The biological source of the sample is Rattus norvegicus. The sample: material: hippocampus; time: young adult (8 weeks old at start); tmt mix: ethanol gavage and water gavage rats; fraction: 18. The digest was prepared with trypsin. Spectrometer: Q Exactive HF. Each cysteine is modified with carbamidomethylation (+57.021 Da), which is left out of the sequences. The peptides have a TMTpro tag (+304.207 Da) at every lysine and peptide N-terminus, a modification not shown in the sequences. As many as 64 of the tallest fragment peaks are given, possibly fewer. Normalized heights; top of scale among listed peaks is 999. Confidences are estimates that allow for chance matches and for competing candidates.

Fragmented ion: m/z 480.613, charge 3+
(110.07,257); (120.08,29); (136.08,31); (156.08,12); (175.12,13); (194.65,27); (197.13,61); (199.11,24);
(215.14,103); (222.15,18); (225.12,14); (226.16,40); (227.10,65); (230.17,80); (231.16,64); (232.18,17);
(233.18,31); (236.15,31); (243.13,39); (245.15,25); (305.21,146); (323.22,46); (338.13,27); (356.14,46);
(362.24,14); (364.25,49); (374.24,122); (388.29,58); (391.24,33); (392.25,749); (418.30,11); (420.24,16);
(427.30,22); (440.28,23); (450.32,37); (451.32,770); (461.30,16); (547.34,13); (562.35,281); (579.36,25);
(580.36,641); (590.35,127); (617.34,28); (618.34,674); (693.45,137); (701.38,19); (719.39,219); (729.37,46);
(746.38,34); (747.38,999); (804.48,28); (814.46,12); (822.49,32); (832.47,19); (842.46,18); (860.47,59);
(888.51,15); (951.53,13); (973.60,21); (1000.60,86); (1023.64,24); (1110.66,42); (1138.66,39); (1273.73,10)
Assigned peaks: y1 (451.32) | y1^2+ (226.16) | y2 (580.36) | y3 (693.45) | y4 (822.49) | y5 (951.53) | b1 (392.25) | b3 (618.34) | b4 (747.38) | b5 (860.47) | y2-H2O (562.35) | y4-H2O (804.48) | b4-H2O (729.37) | b5-H2O (842.46) | a1 (364.25) | a2 (461.30) | a3 (590.35) | a4 (719.39) | a5 (832.47) | internal PE-CO (199.11) | internal EL-CO (215.14) | internal EL-H2O (225.12) | internal PE (227.10) | internal EL (243.13) | internal PEE-H2O (338.13) | internal PEE (356.14) | intact tag (305.21)
Peptide: SPEELEK - likely, 65% or SPEEIEK - unlikely, 35%
I/L variants: identical fragment masses.
Measured neutral mass: 1438.817 Da